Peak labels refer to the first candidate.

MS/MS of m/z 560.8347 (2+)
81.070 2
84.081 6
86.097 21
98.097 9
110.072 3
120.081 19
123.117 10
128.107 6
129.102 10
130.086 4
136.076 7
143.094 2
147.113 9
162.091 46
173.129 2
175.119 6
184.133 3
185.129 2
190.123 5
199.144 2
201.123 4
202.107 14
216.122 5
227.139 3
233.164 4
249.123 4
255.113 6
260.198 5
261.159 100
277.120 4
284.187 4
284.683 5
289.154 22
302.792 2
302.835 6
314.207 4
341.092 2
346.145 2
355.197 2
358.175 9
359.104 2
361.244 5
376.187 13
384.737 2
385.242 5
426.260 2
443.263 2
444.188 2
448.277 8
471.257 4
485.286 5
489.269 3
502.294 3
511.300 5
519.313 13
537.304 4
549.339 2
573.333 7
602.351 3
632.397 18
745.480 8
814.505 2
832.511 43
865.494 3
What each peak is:
y1 +K 147.11
y2 +L 260.20
y3 +T 361.24
y4 +S 448.28
y5 +A 519.31
y6 +L 632.40
y7 +I 745.48
y8 +S 832.51
b2 +[+26.0157]-VY 289.15
b3 +S 376.19
b4 +I 489.27
b5 +L 602.35
y1-H2O 129.10
y1-NH3 130.09
y8-H2O 814.51
b3-H2O 358.18
b4-H2O 471.26
a1 98.10
a2 261.16
int SI-CO 173.13
int LA 185.13
int SI 201.12
int SIL 314.21
int SILA 385.24
imm(K-NH3) 84.08
imm(L/I) 86.10
imm(Y) 136.08
First choice: [+26.0157]-VYSILASTLK (toss-up)
Neutral mass: 1119.655 Da

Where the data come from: Species sampled: Mus musculus. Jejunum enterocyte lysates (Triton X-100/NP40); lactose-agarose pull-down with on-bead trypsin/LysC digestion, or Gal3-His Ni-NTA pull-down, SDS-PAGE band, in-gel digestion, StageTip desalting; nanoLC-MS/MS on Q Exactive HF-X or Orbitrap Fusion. Experimental condition: strain: C57BL/6; material: jejunum enterocytes. Peptides were produced with trypsin as the protease. Fragmentation mode: HCD.